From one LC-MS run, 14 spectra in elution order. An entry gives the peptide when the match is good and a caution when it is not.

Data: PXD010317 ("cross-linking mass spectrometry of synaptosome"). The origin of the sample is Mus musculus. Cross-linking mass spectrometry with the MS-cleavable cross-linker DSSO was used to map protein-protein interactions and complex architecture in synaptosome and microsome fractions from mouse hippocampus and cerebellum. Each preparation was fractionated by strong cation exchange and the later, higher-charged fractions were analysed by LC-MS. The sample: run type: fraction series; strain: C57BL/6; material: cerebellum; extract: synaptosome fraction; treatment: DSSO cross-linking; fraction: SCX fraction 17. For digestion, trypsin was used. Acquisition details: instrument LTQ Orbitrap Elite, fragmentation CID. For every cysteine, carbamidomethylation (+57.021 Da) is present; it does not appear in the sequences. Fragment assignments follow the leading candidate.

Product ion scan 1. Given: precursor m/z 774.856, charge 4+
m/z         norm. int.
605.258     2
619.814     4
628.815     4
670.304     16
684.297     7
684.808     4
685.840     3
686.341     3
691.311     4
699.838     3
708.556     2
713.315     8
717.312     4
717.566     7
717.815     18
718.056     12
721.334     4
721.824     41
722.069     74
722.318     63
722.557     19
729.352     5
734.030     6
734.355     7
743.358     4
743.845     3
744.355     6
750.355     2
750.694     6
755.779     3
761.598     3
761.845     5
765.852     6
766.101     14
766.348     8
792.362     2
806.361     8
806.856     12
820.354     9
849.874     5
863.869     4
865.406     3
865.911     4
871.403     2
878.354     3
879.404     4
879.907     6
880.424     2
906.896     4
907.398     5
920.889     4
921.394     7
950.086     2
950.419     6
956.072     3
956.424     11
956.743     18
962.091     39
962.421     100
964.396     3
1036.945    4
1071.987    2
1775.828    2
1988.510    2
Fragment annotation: nothing assigned
Interpretation: unassigned

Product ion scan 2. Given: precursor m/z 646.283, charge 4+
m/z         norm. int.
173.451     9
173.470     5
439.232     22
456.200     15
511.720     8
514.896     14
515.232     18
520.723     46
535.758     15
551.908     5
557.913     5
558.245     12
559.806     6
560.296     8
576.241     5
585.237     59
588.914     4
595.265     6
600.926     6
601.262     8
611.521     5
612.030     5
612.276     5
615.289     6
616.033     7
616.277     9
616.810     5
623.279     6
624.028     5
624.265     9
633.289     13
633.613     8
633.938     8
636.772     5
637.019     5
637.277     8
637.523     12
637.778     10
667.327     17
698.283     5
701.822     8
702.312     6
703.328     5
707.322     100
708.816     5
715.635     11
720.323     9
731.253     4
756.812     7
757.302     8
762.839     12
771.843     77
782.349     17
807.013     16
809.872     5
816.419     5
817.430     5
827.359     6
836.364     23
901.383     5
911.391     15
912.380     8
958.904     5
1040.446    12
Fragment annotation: 633.289 y6, 720.323 y7 +S, 535.758 y10++ +NHV, 707.322 y13++ +N(+0.98)EV, 771.843 y14++ +E, 514.896 y14+++, 836.364 y15++ +E, 557.913 y15+++, 600.926 y16+++ +E, 439.232 b4, 667.327 b6 +PM, 782.349 b7 +D, 911.391 b8 +E, 456.200 b8++, 1040.446 b9 +E, 520.723 b9++, 585.237 b10++ +E, 756.812 b13++ +N(+0.98)EV, 615.289 y6-H2O, 616.277 y6-NH3, 702.312 y7-H2O, 762.839 y14-H2O++, 827.359 y15-H2O++, 511.720 b9-H2O++, 576.241 b10-H2O++, 698.283 b12-H2O++, 731.253 internal PMDEEE, 515.232 y14+++ isotope, 601.262 y16+++ isotope
Interpretation: THVTPMDEEEN(+0.98)EVNHVSGGQESR (confidence 75%); THVTPMDEEENEVN(+0.98)HVSGGQESR (confidence 10%); another sequence or form (confidence 15%)

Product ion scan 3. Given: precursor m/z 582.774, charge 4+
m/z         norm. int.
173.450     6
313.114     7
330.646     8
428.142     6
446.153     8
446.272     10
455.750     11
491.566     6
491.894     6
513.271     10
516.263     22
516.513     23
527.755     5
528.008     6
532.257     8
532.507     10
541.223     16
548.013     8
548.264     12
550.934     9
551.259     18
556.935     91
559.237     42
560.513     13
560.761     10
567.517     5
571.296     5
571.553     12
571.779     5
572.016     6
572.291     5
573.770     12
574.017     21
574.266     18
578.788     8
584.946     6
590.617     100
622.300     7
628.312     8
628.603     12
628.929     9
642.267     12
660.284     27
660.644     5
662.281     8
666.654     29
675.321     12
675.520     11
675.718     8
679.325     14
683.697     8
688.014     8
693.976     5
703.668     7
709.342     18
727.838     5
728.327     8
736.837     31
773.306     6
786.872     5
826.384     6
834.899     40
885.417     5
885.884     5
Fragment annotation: 455.750 y7++, 513.271 y8++ +D, 578.788 y9++ +M, 622.300 y10++ +S, 679.325 y11++ +N, 736.837 y12++ +D, 491.566 y12+++, 834.899 y14++ +PV, 556.935 y14+++, 885.417 y15++ +T, 590.617 y15+++, 628.312 y16+++ +I, 666.654 y17+++ +D, 709.342 y18+++ +Q, 532.257 y18++++, 446.153 b4, 559.237 b5 +I, 660.284 b6 +T, 727.838 y12-H2O++, 728.327 y12-NH3++, 826.384 y14-NH3++, 313.114 b3-H2O, 428.142 b4-H2O, 541.223 b5-H2O, 642.267 b6-H2O, 532.507 y18++++ isotope
Interpretation: N(+0.98)SQDITPVDNSMDSNIHQRR (confidence 90%); NSQ(+0.98)DITPVDNSMDSNIHQRR (confidence 5%)

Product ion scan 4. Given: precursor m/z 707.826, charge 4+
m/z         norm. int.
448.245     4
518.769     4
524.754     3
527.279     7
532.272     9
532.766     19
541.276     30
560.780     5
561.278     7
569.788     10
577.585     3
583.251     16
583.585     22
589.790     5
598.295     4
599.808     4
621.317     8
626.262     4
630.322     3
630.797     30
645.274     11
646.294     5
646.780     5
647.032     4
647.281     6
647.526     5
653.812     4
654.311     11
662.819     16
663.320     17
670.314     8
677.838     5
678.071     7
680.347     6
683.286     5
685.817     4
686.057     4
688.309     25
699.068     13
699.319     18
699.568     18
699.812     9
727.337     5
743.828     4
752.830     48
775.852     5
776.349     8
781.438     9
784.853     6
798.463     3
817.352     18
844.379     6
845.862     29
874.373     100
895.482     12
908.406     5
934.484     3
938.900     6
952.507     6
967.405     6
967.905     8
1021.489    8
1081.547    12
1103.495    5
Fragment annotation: 630.797 y12++, 688.309 y13++ +D, 752.830 y14++ +E, 817.352 y15++ +E, 845.862 y16++ +G, 874.373 y17++ +G, 583.251 y17+++, 938.900 y18++ +E, 626.262 y18+++, 967.405 y19++ +G, 645.274 y19+++, 683.286 y20+++ +N, 781.438 b7, 895.482 b8 +N, 448.245 b8++, 952.507 b9 +G, 1081.547 b10 +E, 541.276 b10++, 569.788 b11++ +G, 598.295 b12++ +G, 662.819 b13++ +E, 727.337 b14++ +E, 784.853 b15++ +D, 743.828 y14-H2O++, 934.484 b9-H2O, 532.272 b10-H2O++, 532.766 b10-NH3++, 560.780 b11-H2O++, 561.278 b11-NH3++, 589.790 b12-NH3++, 653.812 b13-H2O++, 654.311 b13-NH3++, 775.852 b15-H2O++, 583.585 y17+++ isotope, 663.320 b13++ isotope, 776.349 b15-H2O++ isotope, 967.905 y19++ isotope
Interpretation: ILHVNGFNGEGGEEDPQAARSN(+0.98)SDGEK (confidence 65%); ILHVNGFNGEGGEEDPQ(+0.98)AARSNSDGEK (confidence 10%); another sequence or form (confidence 25%)

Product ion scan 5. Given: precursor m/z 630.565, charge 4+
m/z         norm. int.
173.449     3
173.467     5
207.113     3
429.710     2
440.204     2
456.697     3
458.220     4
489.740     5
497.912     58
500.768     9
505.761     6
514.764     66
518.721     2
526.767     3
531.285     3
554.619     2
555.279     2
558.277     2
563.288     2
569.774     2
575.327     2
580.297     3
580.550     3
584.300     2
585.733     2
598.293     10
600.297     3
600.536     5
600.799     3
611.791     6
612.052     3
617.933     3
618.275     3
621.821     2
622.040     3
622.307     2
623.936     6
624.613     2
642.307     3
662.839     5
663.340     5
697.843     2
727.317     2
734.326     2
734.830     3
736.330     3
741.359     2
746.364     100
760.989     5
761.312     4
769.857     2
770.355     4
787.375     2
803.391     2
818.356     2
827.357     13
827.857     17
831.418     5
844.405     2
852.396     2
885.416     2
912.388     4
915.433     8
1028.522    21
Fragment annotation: 569.774 y12++, 598.293 y13++ +G, 697.843 y15++ +QA, 746.364 y16++ +P, 497.912 y16+++, 831.418 y18++ +GI, 554.619 y18+++, 787.375 b7, 429.710 b8++ +A, 915.433 b9 +G, 458.220 b9++, 1028.522 b10 +I, 514.764 b10++, 563.288 b11++ +P, 662.839 b13++ +QA, 770.355 b7-NH3, 505.761 b10-H2O++, 663.340 b13++ isotope
Interpretation: MRLPSDSAGIPQAGGEAEPHATAAGK (confidence 90%)

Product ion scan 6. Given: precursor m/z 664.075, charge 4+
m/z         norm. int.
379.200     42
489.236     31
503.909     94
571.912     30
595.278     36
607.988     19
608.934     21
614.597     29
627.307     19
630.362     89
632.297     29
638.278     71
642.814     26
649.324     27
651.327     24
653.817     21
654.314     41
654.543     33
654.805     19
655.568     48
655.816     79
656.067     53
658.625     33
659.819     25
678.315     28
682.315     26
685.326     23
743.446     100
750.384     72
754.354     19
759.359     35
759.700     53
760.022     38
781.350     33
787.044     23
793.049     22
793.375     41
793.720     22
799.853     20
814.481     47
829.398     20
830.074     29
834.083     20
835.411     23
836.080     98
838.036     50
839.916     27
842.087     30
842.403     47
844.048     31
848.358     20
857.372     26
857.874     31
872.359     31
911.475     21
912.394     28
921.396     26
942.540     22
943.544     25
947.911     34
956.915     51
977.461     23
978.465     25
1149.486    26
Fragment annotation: 379.200 y3 +TKM, 595.278 y5 +SE, 781.350 y7 +AD, 977.461 y9 +PV, 489.236 y9++, 842.403 y22+++, 630.362 b5, 743.446 b6 +I, 814.481 b7 +A, 942.540 b8 +Q, 835.411 b22+++, 659.819 p-NH3++++, 943.544 b8 isotope, 978.465 y9 isotope
Interpretation: KPYQLIAQDNEPEKPVADSETKM + a sodium ion in place of a proton (+21.982 Da) (site open) (confidence 40%); another sequence or form (confidence 60%)

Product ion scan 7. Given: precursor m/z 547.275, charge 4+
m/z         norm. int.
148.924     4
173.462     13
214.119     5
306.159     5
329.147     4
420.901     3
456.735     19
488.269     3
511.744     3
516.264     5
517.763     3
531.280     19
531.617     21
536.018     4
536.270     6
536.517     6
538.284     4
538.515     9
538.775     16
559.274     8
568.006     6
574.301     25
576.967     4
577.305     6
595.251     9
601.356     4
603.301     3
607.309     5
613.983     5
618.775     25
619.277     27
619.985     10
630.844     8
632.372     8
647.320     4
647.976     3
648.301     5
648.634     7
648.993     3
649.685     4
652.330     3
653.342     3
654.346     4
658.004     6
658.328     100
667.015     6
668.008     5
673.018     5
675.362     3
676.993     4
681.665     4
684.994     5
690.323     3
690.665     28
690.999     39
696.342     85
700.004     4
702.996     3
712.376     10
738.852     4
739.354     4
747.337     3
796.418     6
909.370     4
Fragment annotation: 632.372 y5, 538.775 y9++, 574.301 y10++ +A, 630.844 y11++ +L, 420.901 y11+++, 712.376 y12++ +Y, 796.418 y14++ +PA, 531.280 y14+++, 576.967 y15+++ +H, 619.985 y16+++ +E, 658.328 y17+++ +D, 696.342 y18+++ +N, 214.119 b2 +VN, 329.147 b3 +D, 595.251 b5 +EH, 909.370 b8-NH3, 306.159 internal HPA, 531.617 y14+++ isotope, 577.305 y15+++ isotope
Interpretation: VNDEHPAYLASDEIT(+27.99)TVRK (confidence 40%); VNDEHPAYLASDEITT(+27.99)VRK (confidence 40%); another sequence or form (confidence 20%)

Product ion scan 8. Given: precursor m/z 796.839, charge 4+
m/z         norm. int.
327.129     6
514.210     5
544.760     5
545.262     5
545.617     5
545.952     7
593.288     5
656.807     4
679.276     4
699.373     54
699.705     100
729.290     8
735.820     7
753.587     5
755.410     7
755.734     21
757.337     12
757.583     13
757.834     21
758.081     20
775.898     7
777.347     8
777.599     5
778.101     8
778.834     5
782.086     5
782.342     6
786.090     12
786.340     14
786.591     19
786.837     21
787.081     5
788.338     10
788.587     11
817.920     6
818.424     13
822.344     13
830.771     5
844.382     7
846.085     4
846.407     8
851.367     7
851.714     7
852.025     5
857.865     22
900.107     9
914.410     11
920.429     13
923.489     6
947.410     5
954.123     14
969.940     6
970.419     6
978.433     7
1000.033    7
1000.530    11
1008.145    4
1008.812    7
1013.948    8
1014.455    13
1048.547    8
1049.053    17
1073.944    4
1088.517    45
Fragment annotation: nothing assigned
Interpretation: unassigned

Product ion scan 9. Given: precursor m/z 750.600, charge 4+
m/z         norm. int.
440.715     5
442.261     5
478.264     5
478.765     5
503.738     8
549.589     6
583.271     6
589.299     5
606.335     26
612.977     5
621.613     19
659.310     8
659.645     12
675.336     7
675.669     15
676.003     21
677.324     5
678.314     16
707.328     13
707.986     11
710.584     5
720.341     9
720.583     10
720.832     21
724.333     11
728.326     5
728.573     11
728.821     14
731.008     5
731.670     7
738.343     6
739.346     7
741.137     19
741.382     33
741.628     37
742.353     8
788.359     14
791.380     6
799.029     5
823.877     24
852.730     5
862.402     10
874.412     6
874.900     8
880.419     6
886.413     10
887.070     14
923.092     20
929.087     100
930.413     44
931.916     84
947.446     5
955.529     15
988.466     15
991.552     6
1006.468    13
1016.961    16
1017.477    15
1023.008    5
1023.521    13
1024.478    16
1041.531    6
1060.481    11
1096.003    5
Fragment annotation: 724.333 y12++, 788.359 y13++ +Q, 823.877 y14++ +A, 549.589 y14+++, 874.412 y15++ +T, 583.271 y15+++, 931.916 y16++ +N(+0.98), 621.613 y16+++, 988.466 y17++ +L, 659.310 y17+++, 1016.961 y18++ +G, 678.314 y18+++, 1060.481 y19++ +S, 707.328 y19+++, 1096.003 y20++ +A, 731.008 y20+++, 852.730 y23+++ +YMA, 886.413 y24+++ +T, 929.087 y26+++ +GA, 738.343 b7, 880.419 b9 +AA, 1024.478 b11 +SG, 589.299 b6-H2O, 720.341 b7-H2O, 791.380 b8-H2O, 862.402 b9-H2O, 1006.468 b11-H2O, 659.645 y17+++ isotope
Interpretation: TIGATYMAASGLN(+0.98)TAQCQEGGHPQEHLR (confidence 85%); another sequence or form (confidence 15%)

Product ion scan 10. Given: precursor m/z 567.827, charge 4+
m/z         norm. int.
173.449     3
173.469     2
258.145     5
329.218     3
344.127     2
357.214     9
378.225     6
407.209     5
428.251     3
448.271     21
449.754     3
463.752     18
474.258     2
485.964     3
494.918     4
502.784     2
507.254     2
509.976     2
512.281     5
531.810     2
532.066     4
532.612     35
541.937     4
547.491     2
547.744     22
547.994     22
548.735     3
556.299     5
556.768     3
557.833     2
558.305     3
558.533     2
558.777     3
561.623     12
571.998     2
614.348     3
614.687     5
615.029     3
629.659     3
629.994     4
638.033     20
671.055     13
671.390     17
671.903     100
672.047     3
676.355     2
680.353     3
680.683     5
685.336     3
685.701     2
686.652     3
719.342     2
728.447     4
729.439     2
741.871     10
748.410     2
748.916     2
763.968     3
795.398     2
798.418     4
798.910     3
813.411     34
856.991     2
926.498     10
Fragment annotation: 378.225 y11+++, 671.903 y13++ +PI, 448.271 y13+++, 728.447 y14++ +L, 485.964 y14+++, 763.968 y15++ +A, 856.991 y17++ +GE, 614.348 y18+++ +Q, 638.033 y19+++ +A, 671.055 y20+++ +V, 531.810 y21++++ +L, 258.145 b3 +SGL, 357.214 b4 +V, 428.251 b5 +A, 813.411 b9, 926.498 b10 +L, 329.218 y3-H2O, 557.833 y11-H2O++, 795.398 b9-H2O, 614.687 y18+++ isotope, 671.390 y20+++ isotope
Interpretation: SGLVAQGEALPIPGAHRPGLVTK (confidence 90%)

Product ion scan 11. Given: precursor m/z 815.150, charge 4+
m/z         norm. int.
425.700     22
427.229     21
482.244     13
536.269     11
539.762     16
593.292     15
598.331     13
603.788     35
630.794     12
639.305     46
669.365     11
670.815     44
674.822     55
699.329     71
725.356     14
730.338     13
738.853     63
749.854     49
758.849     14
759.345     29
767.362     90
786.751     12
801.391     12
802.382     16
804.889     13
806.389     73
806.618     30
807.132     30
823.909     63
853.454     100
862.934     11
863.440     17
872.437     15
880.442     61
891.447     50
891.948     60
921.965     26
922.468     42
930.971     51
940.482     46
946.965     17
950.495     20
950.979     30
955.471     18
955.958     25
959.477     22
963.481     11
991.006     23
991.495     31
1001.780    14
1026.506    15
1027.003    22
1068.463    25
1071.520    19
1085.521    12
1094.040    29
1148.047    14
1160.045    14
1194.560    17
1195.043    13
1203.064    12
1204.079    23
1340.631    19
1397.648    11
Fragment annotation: nothing assigned
Interpretation: none found

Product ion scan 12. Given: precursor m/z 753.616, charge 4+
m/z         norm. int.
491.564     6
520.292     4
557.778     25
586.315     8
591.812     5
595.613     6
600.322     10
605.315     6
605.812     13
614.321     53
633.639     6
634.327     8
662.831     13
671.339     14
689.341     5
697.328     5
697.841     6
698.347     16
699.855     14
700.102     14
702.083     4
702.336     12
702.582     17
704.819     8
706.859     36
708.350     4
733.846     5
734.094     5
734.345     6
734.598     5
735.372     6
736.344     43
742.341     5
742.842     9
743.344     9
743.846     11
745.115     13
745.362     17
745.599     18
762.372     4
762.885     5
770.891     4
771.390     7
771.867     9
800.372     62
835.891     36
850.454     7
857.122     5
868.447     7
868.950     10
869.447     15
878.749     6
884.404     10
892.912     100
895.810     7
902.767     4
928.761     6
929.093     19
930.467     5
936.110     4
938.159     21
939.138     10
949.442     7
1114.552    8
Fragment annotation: 736.344 y13++, 771.867 y14++ +A, 800.372 y15++ +G, 835.891 y16++ +A, 892.912 y17++ +N, 595.613 y17+++, 1114.552 b10, 557.778 b10++, 614.321 b11++ +L, 671.339 b12++ +N, 706.859 b13++ +A, 735.372 b14++ +G, 770.891 b15++ +A, 884.404 y17-NH3++, 868.447 b8-H2O, 605.315 b11-H2O++, 605.812 b11-NH3++, 662.831 b12-NH3++, 698.347 b13-NH3++, 762.372 b15-NH3++, 771.390 b15++ isotope
Interpretation: VLLRSN(+0.98)SDNNLNAGAPEWAVCSAATSHR (confidence 30%); VLLRSNSDN(+0.98)NLNAGAPEWAVCSAATSHR (confidence 15%); VLLRSNSDNN(+0.98)LNAGAPEWAVCSAATSHR (confidence 10%); another sequence or form (confidence 45%)

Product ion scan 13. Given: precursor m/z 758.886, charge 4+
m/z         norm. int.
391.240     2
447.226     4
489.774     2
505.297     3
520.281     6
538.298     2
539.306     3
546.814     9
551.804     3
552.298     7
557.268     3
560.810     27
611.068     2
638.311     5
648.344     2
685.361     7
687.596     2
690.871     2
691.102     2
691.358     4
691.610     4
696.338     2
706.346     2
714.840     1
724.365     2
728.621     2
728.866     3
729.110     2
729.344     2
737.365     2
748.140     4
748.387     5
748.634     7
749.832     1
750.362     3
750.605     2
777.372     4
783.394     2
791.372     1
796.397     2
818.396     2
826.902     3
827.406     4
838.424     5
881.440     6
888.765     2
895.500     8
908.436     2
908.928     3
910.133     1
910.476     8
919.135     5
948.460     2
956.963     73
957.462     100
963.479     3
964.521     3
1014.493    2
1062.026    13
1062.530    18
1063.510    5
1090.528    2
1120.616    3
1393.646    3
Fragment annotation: 391.240 y3 +LMK, 520.281 y4 +E, 706.346 y6 +AD, 777.372 y14++, 826.902 y15++ +V, 908.436 y16++ +Y, 956.963 y17++ +P, 638.311 y17+++, 1062.026 y19++ +PI, 783.394 y21+++ +PQ, 557.268 b4, 685.361 b5 +K, 910.476 b7 +PQ, 1120.616 b9 +PI, 560.810 b9++, 690.871 b11++ +PY, 648.344 b16+++, 838.424 b22+++, 881.440 b23+++ +E, 919.135 b24+++ +L, 818.396 y15-NH3++, 948.460 y17-NH3++, 447.226 b7-NH3++, 551.804 b9-H2O++, 552.298 b9-NH3++, 827.406 y15++ isotope, 957.462 y17++ isotope, 1062.530 y19++ isotope
Interpretation: (+43.01)-IDREKPQPIPYVYGSRGPTEADELMK (confidence 35%); another sequence or form (confidence 65%)

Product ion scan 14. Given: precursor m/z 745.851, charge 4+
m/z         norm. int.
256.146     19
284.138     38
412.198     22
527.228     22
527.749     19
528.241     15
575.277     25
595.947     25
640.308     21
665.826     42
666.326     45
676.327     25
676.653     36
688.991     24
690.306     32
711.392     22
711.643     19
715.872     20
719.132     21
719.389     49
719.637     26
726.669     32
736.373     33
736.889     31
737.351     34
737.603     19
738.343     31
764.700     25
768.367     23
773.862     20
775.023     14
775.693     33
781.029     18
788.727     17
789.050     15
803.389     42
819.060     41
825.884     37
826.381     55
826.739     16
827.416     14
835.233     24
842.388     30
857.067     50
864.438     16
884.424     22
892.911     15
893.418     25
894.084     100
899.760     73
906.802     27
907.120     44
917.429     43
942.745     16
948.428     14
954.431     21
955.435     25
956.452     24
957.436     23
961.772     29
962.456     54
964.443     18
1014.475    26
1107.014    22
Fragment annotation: 575.277 y5, 690.306 y6 +D, 803.389 y7 +L, 917.429 y8 +N, 527.749 y9++ +H, 665.826 y11++ +IY, 773.862 y13++ +TD, 842.388 y14++ +H, 892.911 y15++ +T, 957.436 y16++ +E, 676.327 y17+++ +I, 1107.014 y19++ +GE, 738.343 y19+++, 781.029 y20+++ +Q, 857.067 y22+++ +DL, 899.760 y23+++ +Q, 961.772 y24+++ +W, 284.138 b2 +PW, 412.198 b3 +Q, 527.228 b4 +D, 640.308 b5 +L, 768.367 b6 +Q, 954.431 b8 +GE, 825.884 b14++, 726.669 b18+++, 948.428 y16-H2O++, 955.435 b16-NH3++, 256.146 a2, 666.326 y11++ isotope, 826.381 b14++ isotope, 893.418 y15++ isotope
Interpretation: PWQDLQGEIETHTDIYHNLDENGQK (confidence 99%)